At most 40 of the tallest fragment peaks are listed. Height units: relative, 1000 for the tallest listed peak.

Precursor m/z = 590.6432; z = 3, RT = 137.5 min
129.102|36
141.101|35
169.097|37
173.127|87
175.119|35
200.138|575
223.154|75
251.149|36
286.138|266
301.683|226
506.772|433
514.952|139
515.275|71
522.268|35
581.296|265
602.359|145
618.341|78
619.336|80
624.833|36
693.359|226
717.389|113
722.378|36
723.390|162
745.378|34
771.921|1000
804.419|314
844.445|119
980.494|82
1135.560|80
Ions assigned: 602.359 is y5 | 301.683 is y5^2 | 717.389 is y6 +D | 804.419 is y7 +S | 1135.560 is y10 +SML | 624.833 is y11^2 +I | 693.359 is y12^2 +H | 286.138 is b3 +DGL | 522.268 is b5 +VH | 722.378 is b7 +IS | 129.102 is y1-18
Proposed peptide: DGLVHISMLSDARVEK
Confidence in the match: 0.99
PTMs: none | Calculated monoisotopic mass: 1768.9142 Da | Error: -3.6 ppm | From protein: Polyribonucleotide nucleotidyltransferase (pnp, Q88DW0) | Measured neutral mass: 1768.908 Da | Order taken from the database: D1-L3, M8-L9, A12-K16

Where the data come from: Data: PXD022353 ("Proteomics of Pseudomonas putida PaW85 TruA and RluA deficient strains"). Sample species: Pseudomonas putida KT2440. Recorded for this sample: strain: PaW85 (KT2440 isogenic); material: whole cells; genotype: rluA deletion; medium: M9 glucose + casamino acids; time: mid-log phase. Peptides were generated by digestion with trypsin. Mass spectrometer used: LTQ Orbitrap XL.